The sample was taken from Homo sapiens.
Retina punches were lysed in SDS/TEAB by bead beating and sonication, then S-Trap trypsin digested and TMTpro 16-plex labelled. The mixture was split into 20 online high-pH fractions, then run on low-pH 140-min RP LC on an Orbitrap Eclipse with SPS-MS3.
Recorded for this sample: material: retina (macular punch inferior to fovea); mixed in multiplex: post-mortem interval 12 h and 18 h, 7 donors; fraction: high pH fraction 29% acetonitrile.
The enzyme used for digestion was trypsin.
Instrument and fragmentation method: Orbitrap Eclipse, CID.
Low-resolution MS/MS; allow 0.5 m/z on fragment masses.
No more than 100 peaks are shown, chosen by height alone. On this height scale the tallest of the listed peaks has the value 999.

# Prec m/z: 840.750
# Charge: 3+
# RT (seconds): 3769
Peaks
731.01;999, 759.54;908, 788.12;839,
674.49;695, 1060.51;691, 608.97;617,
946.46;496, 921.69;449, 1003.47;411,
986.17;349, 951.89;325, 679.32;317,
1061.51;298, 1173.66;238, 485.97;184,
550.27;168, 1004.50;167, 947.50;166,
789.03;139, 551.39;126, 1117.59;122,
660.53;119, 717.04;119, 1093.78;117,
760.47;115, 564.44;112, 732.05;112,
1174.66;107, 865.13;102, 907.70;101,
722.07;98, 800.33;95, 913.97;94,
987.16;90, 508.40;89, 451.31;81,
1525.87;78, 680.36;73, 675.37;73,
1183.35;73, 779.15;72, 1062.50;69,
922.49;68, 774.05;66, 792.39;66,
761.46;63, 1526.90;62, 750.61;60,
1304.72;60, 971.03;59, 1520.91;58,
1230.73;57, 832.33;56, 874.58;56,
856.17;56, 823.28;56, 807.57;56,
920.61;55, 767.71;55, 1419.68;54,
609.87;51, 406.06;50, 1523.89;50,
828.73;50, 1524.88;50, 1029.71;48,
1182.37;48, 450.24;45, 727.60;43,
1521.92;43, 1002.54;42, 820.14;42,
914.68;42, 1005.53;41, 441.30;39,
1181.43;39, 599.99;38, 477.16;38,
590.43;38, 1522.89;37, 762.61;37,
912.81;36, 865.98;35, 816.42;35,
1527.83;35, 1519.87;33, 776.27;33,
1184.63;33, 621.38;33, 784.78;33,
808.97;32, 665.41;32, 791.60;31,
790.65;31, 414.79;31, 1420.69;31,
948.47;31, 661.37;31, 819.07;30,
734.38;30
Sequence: (tmtpro)-TAIHTAAMDMLGGPGIESQC(cam)R (99%)
Molecular formula: C98[13C]7H175N29[15N]2O34S3
Calculated monoisotopic mass: 2519.2255 Da
Bonds covered: 15 of 20
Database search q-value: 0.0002
Source protein: Hydroxysteroid dehydrogenase-like protein 2 (HSDL2, Q6YN16)
Location: 199-219
Species: Homo sapiens
Neutral mass: 2519.228 Da
Residues the ladder does not order: T1-I3, P14-G15, C20-R21
Peak assignments:
414.79 b5^2
485.97 b7^2
550.27 y4
590.43 b3
608.97 b9^2
674.49 b10^2
679.32 y5
680.36 y5 isotope
722.07 b11-18^2
727.60 b4
731.01 b11^2
759.54 b12^2
788.12 b13^2
792.39 y6
865.13 b15^2
921.69 b16^2
946.46 y8
947.50 y8 isotope
986.17 b17^2
1003.47 y9
1004.50 y9 isotope
1029.71 b18^2
1060.51 y10
1061.51 y10 isotope
1093.78 b19^2
1173.66 y11 or b20^2
1304.72 y12
1419.68 y13
1420.69 y13 isotope